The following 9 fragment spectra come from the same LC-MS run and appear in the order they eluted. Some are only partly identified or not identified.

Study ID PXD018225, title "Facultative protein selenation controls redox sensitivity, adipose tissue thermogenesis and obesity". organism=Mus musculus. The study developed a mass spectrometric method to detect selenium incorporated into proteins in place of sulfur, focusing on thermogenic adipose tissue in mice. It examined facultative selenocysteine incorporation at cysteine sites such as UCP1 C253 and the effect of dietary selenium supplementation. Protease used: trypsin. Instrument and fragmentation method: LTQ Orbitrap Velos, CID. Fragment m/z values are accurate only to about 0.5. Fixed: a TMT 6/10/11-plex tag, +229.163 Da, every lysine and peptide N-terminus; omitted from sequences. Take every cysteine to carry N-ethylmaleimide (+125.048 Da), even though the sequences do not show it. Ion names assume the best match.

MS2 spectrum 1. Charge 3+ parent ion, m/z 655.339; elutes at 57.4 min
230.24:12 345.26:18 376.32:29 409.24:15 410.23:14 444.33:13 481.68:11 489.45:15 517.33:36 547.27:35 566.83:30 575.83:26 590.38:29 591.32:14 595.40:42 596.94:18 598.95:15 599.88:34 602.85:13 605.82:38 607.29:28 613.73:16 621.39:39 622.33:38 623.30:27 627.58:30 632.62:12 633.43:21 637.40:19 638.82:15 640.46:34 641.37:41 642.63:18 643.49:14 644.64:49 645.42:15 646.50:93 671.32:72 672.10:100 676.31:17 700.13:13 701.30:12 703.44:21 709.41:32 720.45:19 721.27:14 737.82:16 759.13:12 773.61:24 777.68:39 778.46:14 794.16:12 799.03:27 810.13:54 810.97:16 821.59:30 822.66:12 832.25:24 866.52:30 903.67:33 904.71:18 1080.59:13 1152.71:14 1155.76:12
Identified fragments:
  547.27 y5+
  676.31 y6+
  832.25 y8+
  517.33 b8++
  566.83 b9++
  595.40 b10++
  644.64 b11++
  709.41 b12++
  737.82 b13++
  773.61 b14++
Proposed peptide: SADVNVFAVGVEGADER
How sure: about even

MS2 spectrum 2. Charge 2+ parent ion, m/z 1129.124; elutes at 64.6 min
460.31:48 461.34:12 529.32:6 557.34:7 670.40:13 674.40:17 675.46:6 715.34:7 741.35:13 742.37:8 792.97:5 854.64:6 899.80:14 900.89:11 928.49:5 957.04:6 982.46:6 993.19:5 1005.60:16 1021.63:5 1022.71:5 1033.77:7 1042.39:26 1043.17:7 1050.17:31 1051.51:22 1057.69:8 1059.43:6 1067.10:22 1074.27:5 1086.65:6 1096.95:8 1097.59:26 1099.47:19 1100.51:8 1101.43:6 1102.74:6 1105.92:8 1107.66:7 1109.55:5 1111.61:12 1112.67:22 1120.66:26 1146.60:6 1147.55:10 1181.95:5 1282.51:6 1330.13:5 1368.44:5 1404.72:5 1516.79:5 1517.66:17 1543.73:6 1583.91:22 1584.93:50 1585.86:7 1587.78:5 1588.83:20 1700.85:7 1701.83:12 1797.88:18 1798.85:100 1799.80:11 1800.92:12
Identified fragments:
  460.31 y4+
  674.40 y6+
  1146.60 y8+
  1516.79 y11+
  1587.78 y12+
  1700.85 y13+
  557.34 b2+
  670.40 b3+
  741.35 b4+
  854.64 b5+
  982.46 b6+
  1111.61 b7+
  1583.91 b9+
  1797.88 b11+
  529.32 a2+
  461.34 y4+ 13C
  675.46 y6+ 13C
Proposed peptide: CVIALQEKDVDGLDR
How sure: almost certain

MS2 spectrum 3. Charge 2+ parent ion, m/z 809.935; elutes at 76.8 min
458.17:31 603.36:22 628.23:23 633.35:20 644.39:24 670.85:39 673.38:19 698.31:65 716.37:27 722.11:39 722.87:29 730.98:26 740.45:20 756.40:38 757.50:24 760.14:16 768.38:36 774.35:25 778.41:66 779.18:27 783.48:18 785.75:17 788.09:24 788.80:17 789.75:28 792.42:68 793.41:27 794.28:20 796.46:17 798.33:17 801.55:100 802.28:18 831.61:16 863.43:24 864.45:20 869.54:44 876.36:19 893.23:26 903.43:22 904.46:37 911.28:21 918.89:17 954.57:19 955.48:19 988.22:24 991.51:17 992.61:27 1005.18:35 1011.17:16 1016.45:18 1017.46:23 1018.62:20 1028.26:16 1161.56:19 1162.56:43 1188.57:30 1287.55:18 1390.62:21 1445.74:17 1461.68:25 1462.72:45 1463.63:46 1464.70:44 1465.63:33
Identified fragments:
  603.36 y6+
  716.37 y7+
  863.43 y8+
  991.51 y9+
  1161.56 y11+
  458.17 b1+
  628.23 b3+
  756.40 b4+
  903.43 b5+
  1016.45 b6+
  757.50 b4+ 13C
Proposed peptide: CGLQFLGNVASR
How sure: highly likely

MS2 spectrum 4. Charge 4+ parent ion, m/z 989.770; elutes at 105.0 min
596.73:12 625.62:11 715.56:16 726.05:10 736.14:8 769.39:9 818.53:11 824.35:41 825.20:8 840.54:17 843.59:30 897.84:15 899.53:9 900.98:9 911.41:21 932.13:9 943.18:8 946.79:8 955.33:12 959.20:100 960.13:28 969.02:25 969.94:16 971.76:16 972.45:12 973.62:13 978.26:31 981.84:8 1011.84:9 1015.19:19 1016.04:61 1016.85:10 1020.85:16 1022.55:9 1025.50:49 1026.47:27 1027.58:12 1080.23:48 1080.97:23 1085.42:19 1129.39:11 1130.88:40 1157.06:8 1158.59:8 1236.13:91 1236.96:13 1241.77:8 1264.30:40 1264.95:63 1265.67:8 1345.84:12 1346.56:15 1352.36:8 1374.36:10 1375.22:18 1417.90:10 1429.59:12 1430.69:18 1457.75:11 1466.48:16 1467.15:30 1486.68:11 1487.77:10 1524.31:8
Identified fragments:
  959.20 y15++
  1080.23 y17++
  1130.88 y18++
  1236.13 y20++
  824.35 y20+++
  1264.30 y21++
  1345.84 y22++
  1374.36 y23++
  1417.90 y24++
  1466.48 y25++
  769.39 b5+
  840.54 b6+
  911.41 b7+
  1025.50 b8+
  1486.68 b13+
  899.53 b16++
  1020.85 b18++
  1429.59 b12+ or b25++
  1026.47 b8+ 13C
  1487.77 b13+ 13C
Proposed peptide: LQQGLAANPSGYGPLTELPDWSFADGRPAPPM(+15.99)K
How sure: highly likely

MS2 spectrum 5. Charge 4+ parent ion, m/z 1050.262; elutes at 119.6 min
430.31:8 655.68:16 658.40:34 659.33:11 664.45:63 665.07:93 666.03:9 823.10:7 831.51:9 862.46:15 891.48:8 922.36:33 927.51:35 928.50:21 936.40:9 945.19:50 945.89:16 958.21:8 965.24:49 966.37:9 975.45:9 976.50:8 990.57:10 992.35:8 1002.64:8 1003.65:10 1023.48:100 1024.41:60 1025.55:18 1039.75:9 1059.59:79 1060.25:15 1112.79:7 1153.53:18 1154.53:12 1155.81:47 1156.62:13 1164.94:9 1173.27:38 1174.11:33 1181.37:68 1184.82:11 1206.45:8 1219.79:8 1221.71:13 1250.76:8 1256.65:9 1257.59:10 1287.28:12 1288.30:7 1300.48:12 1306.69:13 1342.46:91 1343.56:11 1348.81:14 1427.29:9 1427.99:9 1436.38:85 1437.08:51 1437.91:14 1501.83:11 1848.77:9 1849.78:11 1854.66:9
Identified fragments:
  862.46 y8+
  975.45 y9+
  664.45 y12++
  945.19 y17++
  1002.64 y18++
  1173.27 y21++
  965.24 y25+++
  1181.37 y31+++
  430.31 b2+
  658.40 b4+
  1023.48 b7+
  1306.69 b10+
  927.51 b14++
  1155.81 b18++
  1206.45 b19++
  1436.38 b23++
  1342.46 b34+++
  891.48 b6-NH3+
  1427.29 b23-H2O++
  659.33 b4+ 13C
  1024.41 b7+ 13C
Proposed peptide: AEIDYSDAPDEFRDPLMDTLMTDPVRLPSGTVMDR
How sure: highly likely

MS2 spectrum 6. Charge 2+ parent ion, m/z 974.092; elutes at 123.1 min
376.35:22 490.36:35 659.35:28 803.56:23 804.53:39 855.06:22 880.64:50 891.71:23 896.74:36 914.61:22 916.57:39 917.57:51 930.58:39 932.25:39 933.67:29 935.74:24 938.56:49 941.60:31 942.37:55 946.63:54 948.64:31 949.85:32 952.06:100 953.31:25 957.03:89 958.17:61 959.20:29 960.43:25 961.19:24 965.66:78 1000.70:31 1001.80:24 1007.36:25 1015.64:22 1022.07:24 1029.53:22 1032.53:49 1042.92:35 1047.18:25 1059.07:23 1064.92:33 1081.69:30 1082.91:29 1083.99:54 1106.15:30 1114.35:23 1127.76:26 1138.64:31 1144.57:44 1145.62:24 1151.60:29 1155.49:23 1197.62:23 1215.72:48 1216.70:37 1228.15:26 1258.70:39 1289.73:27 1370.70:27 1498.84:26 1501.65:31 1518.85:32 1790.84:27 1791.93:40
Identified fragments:
  376.35 y1+
  490.36 y2+
  803.56 y5+
  916.57 y6+
  1015.64 y7+
  1370.70 y10+
  804.53 b5+
  1144.57 b8+
  1215.72 b9+
  914.61 b6-H2O+
  1127.76 b8-NH3+
  1197.62 b9-H2O+
  1145.62 b8+ 13C
  1216.70 b9+ 13C
Proposed peptide: SIFLNQVLAEINK
How sure: almost certain

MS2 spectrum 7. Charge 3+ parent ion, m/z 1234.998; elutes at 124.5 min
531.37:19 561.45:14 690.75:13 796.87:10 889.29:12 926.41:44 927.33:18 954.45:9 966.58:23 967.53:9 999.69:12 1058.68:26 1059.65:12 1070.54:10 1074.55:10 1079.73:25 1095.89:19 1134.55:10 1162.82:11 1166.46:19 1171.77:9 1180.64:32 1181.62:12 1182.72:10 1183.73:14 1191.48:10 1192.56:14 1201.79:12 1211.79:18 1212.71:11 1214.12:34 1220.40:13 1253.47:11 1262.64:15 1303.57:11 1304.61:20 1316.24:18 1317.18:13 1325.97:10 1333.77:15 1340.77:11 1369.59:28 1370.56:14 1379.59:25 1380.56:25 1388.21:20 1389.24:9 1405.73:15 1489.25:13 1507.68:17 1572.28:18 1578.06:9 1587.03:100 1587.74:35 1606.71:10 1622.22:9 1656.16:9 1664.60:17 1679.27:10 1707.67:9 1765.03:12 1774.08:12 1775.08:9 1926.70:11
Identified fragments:
  561.45 y3+
  1379.59 y9+
  1707.67 y12+
  1262.64 y20++
  1587.03 y26++
  1622.22 y27++
  531.37 b3+
  1079.73 b8+
  1180.64 b9+
  1405.73 b11+
  1304.61 b22++
  1507.68 b25++
  1572.28 b26++
  1664.60 b28++
  966.58 y6+ or b7+
  1162.82 b20++ or b9-H2O+
  1369.59 y22++ or b23++
  1578.06 b13+ or y26-H2O++
  1181.62 b9+ 13C
  1380.56 y9+ 13C
Proposed peptide: VMAPPLQITPQTATVAFDNVHFEYIEGQK
How sure: almost certain

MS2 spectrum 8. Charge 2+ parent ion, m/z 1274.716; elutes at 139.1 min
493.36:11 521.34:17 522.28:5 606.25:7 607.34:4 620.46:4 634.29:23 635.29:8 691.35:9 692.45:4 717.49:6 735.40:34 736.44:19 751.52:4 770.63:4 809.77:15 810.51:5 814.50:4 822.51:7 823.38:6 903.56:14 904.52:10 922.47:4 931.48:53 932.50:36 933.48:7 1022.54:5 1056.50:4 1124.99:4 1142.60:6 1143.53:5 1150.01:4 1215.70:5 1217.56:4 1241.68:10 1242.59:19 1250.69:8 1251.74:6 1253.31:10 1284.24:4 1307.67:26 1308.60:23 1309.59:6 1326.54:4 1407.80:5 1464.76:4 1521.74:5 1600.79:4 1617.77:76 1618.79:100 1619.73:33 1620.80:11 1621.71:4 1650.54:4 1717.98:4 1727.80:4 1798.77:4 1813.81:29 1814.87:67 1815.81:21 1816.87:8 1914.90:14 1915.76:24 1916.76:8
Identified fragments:
  620.46 y3+
  751.52 y4+
  822.51 y5+
  1022.54 y7+
  1250.69 y9+
  1307.67 y10+
  1617.77 y14+
  809.77 y14++
  1813.81 y16+
  1914.90 y17+
  521.34 b3+
  634.29 b4+
  735.40 b5+
  931.48 b7+
  1142.60 b10+
  1241.68 b11+
  1600.79 y14-NH3+
  717.49 b5-H2O+
  814.50 b6-H2O+
  493.36 a3+
  606.25 a4+
  903.56 a7+ or y6-H2O+
  522.28 b3+ 13C
  635.29 b4+ 13C
  736.44 b5+ 13C
  932.50 b7+ 13C
  1143.53 b10+ 13C
  1251.74 y9+ 13C
  1308.60 y10+ 13C
Proposed peptide: AGYITPVPGGVGPMTVAMLMK
How sure: almost certain

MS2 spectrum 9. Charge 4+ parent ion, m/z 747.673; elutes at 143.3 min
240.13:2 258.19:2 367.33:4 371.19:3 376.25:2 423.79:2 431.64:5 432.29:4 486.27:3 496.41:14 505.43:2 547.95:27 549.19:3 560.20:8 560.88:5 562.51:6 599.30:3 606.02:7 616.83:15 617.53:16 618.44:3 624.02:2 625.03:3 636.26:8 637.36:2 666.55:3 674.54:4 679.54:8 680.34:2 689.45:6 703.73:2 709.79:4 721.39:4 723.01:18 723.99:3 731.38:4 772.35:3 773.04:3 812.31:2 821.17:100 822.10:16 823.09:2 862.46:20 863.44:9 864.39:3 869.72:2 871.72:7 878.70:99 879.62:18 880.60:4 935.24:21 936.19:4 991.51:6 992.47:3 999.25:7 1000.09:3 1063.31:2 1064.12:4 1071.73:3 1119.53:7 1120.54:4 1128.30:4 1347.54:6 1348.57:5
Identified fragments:
  376.25 y1+
  367.33 y2++
  505.43 y4++
  679.54 y7++
  821.17 y10++
  547.95 y10+++
  878.70 y11++
  935.24 y12++
  999.25 y13++
  636.26 b4+
  862.46 b6+
  991.51 b7+
  1119.53 b8+
  616.83 b9++
  1347.54 b10+
  731.38 b5-H2O+
  721.39 a5+
  496.41 b7++ or y4-H2O++
  723.01 b11++ or y8++
  637.36 b4+ 13C
  863.44 b6+ 13C
  992.47 b7+ 13C
  1120.54 b8+ 13C
  1348.57 b10+ 13C
Proposed peptide: MGMSIIEQLDPVSFSNYLKK
How sure: almost certain